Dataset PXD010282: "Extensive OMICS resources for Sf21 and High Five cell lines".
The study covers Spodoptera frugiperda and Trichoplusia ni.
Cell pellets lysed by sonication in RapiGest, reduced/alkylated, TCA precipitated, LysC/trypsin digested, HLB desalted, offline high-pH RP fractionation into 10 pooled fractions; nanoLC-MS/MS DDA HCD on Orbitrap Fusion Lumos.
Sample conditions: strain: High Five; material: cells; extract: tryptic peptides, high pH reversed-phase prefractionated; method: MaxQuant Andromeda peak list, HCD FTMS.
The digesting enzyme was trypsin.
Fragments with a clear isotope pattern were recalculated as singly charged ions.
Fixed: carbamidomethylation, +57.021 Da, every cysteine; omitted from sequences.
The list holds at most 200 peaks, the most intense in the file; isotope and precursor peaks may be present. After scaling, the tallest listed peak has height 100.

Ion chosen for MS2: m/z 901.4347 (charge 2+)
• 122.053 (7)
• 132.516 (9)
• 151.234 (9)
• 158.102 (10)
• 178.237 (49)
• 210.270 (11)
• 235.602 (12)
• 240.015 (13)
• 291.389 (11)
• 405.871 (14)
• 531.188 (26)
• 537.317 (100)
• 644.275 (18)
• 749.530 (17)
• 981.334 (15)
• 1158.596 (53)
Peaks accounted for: 531.188 is b4 | 537.317 is y5 | 644.275 is b5 | 1158.596 is y10
Candidate: [Acetyl]-MENNIMEFTLPPAPR
P(correct): 60%
Neutral mass: 1800.855 Da